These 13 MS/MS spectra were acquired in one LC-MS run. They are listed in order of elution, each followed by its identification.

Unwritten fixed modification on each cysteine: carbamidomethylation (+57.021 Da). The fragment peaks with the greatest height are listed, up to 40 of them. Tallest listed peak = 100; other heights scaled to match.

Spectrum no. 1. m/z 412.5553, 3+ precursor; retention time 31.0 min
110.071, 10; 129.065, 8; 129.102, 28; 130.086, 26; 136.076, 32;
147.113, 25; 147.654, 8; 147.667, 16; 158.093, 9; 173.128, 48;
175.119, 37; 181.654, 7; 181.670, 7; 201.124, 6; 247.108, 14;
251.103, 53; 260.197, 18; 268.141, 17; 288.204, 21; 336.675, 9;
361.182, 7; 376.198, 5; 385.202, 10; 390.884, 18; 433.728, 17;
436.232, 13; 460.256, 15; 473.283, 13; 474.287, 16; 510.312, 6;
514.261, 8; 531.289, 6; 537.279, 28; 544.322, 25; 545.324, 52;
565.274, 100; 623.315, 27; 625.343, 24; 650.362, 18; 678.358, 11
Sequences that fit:
* GAQIPPPDERR 0.90
Peak assignments: y_1 at 175.119, y_7(2+) at 433.728, y_6(2+) at 385.202, y_5(2+) at 336.675, y_1-17 at 158.093, b_2 at 129.065, y_6-18(2+) at 376.198

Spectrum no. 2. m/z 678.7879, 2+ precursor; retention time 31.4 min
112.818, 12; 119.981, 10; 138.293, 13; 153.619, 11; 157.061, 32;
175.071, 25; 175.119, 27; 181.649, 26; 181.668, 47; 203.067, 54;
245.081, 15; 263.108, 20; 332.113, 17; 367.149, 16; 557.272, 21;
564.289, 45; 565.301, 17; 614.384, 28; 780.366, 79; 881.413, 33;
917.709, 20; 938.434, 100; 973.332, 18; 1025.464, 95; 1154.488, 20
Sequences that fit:
* SDESGTTDNFQR 0.99
Peak assignments: y_8 at 938.434, y_9 at 1025.464, y_6 at 780.366, b_2 at 203.067, y_4 at 564.289, y_7 at 881.413, y_1 at 175.119, a_2 at 175.071, b_3 at 332.113

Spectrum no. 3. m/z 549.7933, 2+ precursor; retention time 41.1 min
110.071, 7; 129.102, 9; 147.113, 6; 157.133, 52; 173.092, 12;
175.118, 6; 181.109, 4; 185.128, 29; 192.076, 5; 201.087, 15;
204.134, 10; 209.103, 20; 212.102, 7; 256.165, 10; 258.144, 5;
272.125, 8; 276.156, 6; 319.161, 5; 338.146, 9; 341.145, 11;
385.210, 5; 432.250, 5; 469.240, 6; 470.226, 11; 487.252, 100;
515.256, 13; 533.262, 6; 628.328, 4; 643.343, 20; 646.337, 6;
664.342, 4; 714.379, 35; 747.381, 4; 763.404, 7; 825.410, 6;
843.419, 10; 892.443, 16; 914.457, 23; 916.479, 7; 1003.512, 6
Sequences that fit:
* ALAEAGVPNEK 0.99
Peak assignments: y_4 at 487.252, a_2 at 157.133, y_7 at 714.379, b_2 at 185.128, y_9 at 914.457, y_6 at 643.343, internal AE at 201.087, internal AE-28 at 173.092, y_4-17 at 470.226, internal PNE at 341.145, y_8 at 843.419, b_3 at 256.165, y_1-18 at 129.102, internal AEA at 272.125, internal PN at 212.102, y_4-18 at 469.240, y_8-18 at 825.410, y_1 at 147.113, y_2 at 276.156, y_2-18 at 258.144, b_4 at 385.210
Another precursor seems to contribute: AHEVTMLDGK (2+), giving y_2 at 204.134, b_2 at 209.103, y_3 at 319.161, b_3 at 338.146, y_7 at 763.404, y_8 at 892.443

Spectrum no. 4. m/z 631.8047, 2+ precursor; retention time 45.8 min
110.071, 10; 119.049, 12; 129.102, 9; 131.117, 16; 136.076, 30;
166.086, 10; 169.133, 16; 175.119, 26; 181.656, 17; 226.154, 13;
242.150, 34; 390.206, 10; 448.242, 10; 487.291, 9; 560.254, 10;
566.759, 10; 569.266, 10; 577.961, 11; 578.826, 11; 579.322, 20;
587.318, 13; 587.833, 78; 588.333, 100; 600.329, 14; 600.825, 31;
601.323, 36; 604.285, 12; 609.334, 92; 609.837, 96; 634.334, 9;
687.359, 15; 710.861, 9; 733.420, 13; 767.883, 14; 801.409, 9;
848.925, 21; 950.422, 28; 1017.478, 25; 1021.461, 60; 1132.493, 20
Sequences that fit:
* IQAGSGDWEATK 0.90
Peak assignments: y_10 at 1021.461, b_2 at 242.150, y_9 at 950.422, y_11-17 at 1132.493, y_4 at 448.242, y_11-17(2+) at 566.759, y_1-18 at 129.102

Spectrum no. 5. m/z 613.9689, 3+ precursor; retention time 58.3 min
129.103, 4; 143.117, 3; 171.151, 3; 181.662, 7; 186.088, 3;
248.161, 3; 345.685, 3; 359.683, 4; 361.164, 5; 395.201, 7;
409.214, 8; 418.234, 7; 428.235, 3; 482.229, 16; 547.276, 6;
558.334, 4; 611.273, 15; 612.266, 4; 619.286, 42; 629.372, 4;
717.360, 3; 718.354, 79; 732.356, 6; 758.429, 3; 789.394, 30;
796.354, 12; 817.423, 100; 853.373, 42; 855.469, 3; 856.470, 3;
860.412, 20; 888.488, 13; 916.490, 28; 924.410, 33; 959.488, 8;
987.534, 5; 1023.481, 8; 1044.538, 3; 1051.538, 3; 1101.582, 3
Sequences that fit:
* AREFDVVVAGGQESM[Oxidation]TK 0.99
Peak assignments: b_7 at 817.423, b_6 at 718.354, b_5 at 619.286, y_8 at 853.373, y_9 at 924.410, b_8 at 916.490, y_9-64 at 860.412, y_4 at 482.229, y_5 at 611.273, y_7 at 796.354, y_10-64 at 959.488, y_10 at 1023.481, b_7(2+) at 409.214, y_4-64 at 418.234, y_3 at 395.201, y_7-64 at 732.356, y_5-64 at 547.276, b_9 at 987.534, y_6-18(2+) at 361.164, b_6(2+) at 359.683, y_1-18 at 129.103, b_11 at 1101.582, internal GQ at 186.088, b_10 at 1044.538, y_2 at 248.161

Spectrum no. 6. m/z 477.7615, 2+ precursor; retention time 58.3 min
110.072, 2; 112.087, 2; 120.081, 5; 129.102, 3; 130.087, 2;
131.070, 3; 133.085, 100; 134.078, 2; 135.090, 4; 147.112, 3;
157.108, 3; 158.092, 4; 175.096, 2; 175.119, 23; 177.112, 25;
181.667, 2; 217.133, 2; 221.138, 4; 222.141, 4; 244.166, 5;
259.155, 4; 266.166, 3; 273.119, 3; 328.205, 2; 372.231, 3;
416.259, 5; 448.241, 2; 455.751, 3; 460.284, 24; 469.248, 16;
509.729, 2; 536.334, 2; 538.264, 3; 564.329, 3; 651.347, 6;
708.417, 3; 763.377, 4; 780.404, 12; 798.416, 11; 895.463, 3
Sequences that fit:
* RFIFTDR 0.99
Peak assignments: y_1 at 175.119, prec-17(2+) at 469.248, b_6 at 780.404, y_6 at 798.416, y_5 at 651.347, imm. F at 120.081, b_6-17 at 763.377, y_1-17 at 158.092, b_4 at 564.329, y_1-18 at 157.108, y_2-17 at 273.119, y_4 at 538.264, imm. R-17 at 112.087, a_4 at 536.334

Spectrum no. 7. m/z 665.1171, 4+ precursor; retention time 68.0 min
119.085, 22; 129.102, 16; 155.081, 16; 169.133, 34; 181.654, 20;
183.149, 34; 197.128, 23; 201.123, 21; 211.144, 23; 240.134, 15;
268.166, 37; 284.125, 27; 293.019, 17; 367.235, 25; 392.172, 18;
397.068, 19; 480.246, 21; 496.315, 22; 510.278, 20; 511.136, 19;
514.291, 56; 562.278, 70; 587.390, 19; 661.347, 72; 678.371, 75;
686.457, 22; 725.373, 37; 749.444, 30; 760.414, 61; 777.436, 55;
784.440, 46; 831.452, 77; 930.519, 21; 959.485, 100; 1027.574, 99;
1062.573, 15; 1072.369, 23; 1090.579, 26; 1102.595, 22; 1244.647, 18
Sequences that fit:
* RPANAPAVQGQPIITALPHPTGSHAR 0.90
Peak assignments: y_9 at 959.485, b_7 at 678.371, b_7-17 at 661.347, b_8-17 at 760.414, b_8 at 777.436, y_15(2+) at 784.440, internal PAV at 268.166, y_7 at 725.373, a_8 at 749.444, b_11 at 1090.579, internal PIITA at 496.315, y_9(2+) at 480.246, b_5 at 510.278, y_12 at 1244.647, internal APA at 240.134
Another precursor seems to contribute: ATEPVAVVGIGCR (2+), giving y_3 at 392.172, y_5 at 562.278, y_8 at 831.452, y_9 at 930.519, y_10 at 1027.574

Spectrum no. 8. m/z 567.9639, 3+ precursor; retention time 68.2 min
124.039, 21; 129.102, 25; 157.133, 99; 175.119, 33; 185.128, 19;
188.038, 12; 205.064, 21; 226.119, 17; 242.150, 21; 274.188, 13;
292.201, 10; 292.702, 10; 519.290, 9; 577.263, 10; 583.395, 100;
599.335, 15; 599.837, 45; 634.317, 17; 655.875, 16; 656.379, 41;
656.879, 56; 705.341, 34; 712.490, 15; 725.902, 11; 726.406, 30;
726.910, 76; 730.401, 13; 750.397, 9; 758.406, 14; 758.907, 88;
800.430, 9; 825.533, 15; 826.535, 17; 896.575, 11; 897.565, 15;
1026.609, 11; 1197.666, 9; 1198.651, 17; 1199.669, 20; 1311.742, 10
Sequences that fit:
* AGKDAAELAGLADSTGVR 0.90
Peak assignments: y_1 at 175.119, y_6 at 634.317, y_2 at 274.188, y_8-18 at 800.430, y_5 at 519.290
Another precursor seems to contribute: ALGM[Oxidation]LGDEANKPLVVR (3+), giving b_2 at 185.128, b_3 at 242.150, y_5 at 583.395, y_7 at 825.533, y_8 at 896.575, y_11 at 1197.666

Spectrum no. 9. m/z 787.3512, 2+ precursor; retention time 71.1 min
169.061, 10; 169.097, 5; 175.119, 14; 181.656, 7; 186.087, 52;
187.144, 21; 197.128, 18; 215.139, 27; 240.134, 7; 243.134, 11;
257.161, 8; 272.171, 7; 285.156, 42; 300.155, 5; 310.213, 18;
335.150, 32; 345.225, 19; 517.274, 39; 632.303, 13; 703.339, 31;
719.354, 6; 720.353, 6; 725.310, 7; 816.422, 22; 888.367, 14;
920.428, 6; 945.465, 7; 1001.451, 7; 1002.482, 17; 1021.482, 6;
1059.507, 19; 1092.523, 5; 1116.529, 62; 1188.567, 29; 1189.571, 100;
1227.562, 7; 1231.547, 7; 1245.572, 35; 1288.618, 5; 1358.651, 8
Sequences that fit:
* GSPTTELYFENCR 0.90
Peak assignments: y_2 at 335.150, y_1 at 175.119, y_6 at 888.367, y_5 at 725.310, y_7 at 1001.451, y_9 at 1231.547
Another precursor seems to contribute: LTLEGGGELADGDAVR (2+), giving b_2 at 215.139, y_3 at 345.225, y_5 at 517.274, y_6 at 632.303, y_7 at 703.339, y_8 at 816.422, y_9 at 945.465, y_10 at 1002.482, y_11 at 1059.507, y_12 at 1116.529, y_13 at 1245.572, y_14 at 1358.651

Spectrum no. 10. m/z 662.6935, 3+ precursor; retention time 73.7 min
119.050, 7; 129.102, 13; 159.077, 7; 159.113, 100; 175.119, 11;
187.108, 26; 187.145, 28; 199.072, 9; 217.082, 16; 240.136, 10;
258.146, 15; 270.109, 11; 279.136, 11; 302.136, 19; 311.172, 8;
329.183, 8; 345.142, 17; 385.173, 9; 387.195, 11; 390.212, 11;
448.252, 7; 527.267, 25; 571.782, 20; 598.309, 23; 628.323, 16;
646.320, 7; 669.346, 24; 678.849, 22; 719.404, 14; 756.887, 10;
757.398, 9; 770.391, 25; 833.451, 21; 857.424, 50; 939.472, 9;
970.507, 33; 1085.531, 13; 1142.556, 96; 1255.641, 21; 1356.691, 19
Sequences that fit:
* DASGKPQIAATLNGTLATTR 0.90
Peak assignments: y_8 at 833.451, y_7 at 719.404, y_1 at 175.119, b_8-18(2+) at 390.212, y_4 at 448.252, a_2 at 159.077
Another precursor seems to contribute: SVDTAGVTIGDLSTAAHTNR (3+), giving b_2 at 187.108, b_3 at 302.136, y_4 at 527.267, y_5 at 598.309, y_6 at 669.346, y_7 at 770.391, y_8 at 857.424, y_9 at 970.507, y_10 at 1085.531, y_11 at 1142.556, y_12 at 1255.641, y_13 at 1356.691

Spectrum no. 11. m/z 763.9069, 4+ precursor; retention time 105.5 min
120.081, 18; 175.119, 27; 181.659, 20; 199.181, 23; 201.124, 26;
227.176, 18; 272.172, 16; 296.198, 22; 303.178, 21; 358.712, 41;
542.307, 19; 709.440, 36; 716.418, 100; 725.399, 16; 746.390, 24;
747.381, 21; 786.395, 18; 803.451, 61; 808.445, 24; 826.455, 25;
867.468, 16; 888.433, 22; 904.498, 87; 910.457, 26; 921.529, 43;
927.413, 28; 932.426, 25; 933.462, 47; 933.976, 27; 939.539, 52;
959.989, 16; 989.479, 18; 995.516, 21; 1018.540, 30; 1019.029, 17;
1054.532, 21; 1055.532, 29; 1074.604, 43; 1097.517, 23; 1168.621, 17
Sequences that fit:
* M[Oxidation]LLHTITIPDKEEAQELGLTSPMSLLR 0.90
Peak assignments: y_6 at 716.418, y_8 at 904.498, y_7 at 803.451, b_8 at 939.539, y_10 at 1074.604, b_8-18 at 921.529, y_6(2+) at 358.712, b_18(2+) at 1018.540, y_1 at 175.119, internal SL at 201.124, b_7 at 826.455, b_7-18 at 808.445, internal LL-28 at 199.181, internal PMSLL at 542.307, internal LL at 227.176, b_6 at 725.399

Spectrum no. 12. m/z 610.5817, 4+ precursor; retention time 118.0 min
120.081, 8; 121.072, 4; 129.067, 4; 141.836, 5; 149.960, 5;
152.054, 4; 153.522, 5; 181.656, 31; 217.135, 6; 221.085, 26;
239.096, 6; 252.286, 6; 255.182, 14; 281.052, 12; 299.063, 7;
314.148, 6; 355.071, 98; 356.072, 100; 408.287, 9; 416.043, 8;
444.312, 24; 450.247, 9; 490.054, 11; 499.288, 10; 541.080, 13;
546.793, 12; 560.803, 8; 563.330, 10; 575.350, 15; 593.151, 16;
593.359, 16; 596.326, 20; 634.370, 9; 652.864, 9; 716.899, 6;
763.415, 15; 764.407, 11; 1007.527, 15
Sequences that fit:
* DTSHKPELLVALQPFEALAGFR 0.90
Peak assignments: b_11(2+) at 596.326, y_9 at 1007.527, y_7 at 763.415, y_5 at 563.330, y_6 at 634.370, b_12(2+) at 652.864, y_4 at 450.247, b_10(2+) at 560.803, imm. F at 120.081, b_13(2+) at 716.899

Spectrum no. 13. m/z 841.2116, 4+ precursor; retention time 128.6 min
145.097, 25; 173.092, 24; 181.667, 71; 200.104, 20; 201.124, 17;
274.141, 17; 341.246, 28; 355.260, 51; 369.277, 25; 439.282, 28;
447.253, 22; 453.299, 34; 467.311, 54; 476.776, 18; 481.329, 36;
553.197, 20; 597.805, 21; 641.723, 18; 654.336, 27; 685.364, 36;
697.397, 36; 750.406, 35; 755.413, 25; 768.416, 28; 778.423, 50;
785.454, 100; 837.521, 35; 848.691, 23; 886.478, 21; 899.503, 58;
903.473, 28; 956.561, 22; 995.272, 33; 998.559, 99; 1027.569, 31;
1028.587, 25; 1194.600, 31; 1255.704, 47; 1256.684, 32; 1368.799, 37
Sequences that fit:
* TATPLAAAAIAQLEAEGVDTVIGTVVNPAGLTQAK 0.90
Peak assignments: y_8 at 785.454, y_10 at 998.559, y_9 at 899.503, y_13 at 1255.704, y_14 at 1368.799, b_8 at 697.397, b_9-18 at 750.406, b_9 at 768.416, a_2 at 145.097, b_2 at 173.092, y_4 at 447.253, b_3 at 274.141, y_2-17 at 201.124

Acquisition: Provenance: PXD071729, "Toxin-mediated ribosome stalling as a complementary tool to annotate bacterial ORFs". The sample analysed here came from Mycobacterium tuberculosis H37Rv. The enzyme used for digestion was trypsin. These spectra were measured on Orbitrap Eclipse.